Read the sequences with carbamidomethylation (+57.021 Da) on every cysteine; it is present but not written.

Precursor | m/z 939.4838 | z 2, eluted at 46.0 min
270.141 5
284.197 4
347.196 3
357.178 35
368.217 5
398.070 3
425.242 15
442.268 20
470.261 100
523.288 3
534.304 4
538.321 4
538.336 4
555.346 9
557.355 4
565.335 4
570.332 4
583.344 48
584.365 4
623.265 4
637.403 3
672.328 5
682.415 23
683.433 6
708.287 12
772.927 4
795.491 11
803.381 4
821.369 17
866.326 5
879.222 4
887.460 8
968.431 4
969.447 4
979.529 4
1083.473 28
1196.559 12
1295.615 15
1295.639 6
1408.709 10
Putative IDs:
- DLAGLIVIDFIDMDEAK 99%
Mods: none; Calculated mass: 1876.9492 Da; Precursor mass error: +2.0 ppm; Matched intensity: 76%; Bond coverage: 9 of 16; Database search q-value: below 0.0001; Source protein: Ribonuclease E (rne, A0A0H3CAR6); Position in protein: 395-411; Species: Caulobacter vibrioides; Neutral mass: 1876.953 Da; Residues whose order the peaks leave open: D1-G4, D12-D14, E15-K17
Explained peaks:
- y3 +EAK, 347.196
- y6 +DMD, 708.287
- y7 +I, 821.369
- y8 +F, 968.431
- y9 +D, 1083.473
- y10 +I, 1196.559
- y11 +V, 1295.615
- y12 +I, 1408.709
- b4, 357.178
- b5 +L, 470.261
- b6 +I, 583.344
- b7 +V, 682.415
- b8 +I, 795.491
- b6-H2O, 565.335
- a5, 442.268
- a6, 555.346
- internal-GLI, 284.197

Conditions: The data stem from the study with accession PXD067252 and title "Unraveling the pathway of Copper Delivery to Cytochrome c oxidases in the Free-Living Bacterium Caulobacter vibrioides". The sample was prepared from Caulobacter vibrioides NA1000. Experimental condition: strain: NA1000; material: whole cells. Proteins were cut into peptides with trypsin. Acquired on timsTOF Pro.